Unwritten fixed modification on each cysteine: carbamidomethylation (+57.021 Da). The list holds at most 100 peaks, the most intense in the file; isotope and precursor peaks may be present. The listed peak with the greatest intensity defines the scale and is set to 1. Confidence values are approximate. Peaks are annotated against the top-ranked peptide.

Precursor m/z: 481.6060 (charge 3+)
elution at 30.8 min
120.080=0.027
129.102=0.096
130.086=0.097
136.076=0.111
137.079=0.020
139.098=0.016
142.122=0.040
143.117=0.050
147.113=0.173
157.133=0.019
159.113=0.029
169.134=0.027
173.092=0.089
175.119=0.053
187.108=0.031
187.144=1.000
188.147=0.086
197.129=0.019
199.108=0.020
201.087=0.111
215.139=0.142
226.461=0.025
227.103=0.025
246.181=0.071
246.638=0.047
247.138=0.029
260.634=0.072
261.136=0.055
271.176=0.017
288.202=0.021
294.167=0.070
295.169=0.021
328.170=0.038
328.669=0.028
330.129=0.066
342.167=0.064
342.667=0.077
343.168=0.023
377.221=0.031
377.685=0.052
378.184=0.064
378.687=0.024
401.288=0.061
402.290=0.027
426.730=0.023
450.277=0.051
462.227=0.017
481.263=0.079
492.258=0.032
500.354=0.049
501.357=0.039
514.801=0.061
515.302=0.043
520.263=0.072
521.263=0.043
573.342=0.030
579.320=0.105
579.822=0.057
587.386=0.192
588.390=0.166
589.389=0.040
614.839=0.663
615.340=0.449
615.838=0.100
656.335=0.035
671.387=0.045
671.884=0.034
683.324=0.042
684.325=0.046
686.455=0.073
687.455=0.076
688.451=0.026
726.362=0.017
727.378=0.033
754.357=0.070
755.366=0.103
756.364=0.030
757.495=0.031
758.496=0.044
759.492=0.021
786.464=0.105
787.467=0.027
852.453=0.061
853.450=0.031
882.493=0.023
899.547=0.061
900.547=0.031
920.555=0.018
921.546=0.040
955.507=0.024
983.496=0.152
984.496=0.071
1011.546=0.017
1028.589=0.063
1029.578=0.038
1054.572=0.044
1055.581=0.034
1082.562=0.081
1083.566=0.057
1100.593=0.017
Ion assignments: 147.113: y1+ +K, 246.181: y2+ +V, 377.221: y3+ +M, 573.342: y5+ +PV, 786.464: y7+ +GR, 899.547: y8+ +I, 450.277: y8++, 1028.589: y9+ +E, 514.801: y9++, 579.320: y10++ +E, 614.839: y11++ +A, 671.387: y12++ +I, 215.139: b2+ +TI, 129.102: y1-H2O+, 130.086: y1-NH3+, 197.129: b2-H2O+, 852.453: b8-H2O+, 426.730: b8-H2O++, 187.144: a2+, 173.092: int(AE-CO), 201.087: int(AE), 328.170: int(PVM), 330.129: int(AEE), 188.147: a2+ M+1, 515.302: y9++ M+1, 579.822: y10++ M+1, 615.340: y11++ M+1, 615.838: y11++ M+2, 671.884: y12++ M+1, 787.467: y7+ M+1, 853.450: b8-H2O+ M+1, 900.547: y8+ M+1
Rank 1: TIAEEIGRPVMVK, firm, 99%
Mass error: -0.1 ppm
Matched intensity: 56%
Bond coverage: 10 of 12
Neutral mass: 1441.796 Da
Residues whose order the peaks leave open: G7-R8, P9-V10
Further peaks fit a co-eluting peptide: RHPEYAVSVLLR (3+), giving 175.119: y1+, 288.202: y2+, 294.167: b2+, 401.288: y3+, 500.354: y4+, 520.263: b4+, 587.386: y5+, 683.324: b5+, 686.455: y6+, 754.357: b6+, 757.495: y7+, 920.555: y8+

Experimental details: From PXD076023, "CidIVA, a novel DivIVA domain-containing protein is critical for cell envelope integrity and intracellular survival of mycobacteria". FLAG immunoprecipitation from cell lysates; reduction with TCEP, alkylation with iodoacetamide, trypsin digestion 16 h at 37 °C, C18 cleanup; LC-MS/MS on Orbitrap, Proteome Discoverer results. Recorded for this sample: organism: Mycobacterium smegmatis; material: cell lysate immunoprecipitate; treatment: anti-FLAG pull-down; time: 12 h growth. The enzyme used for digestion was trypsin. Data were collected with HCD fragmentation on orbitrap.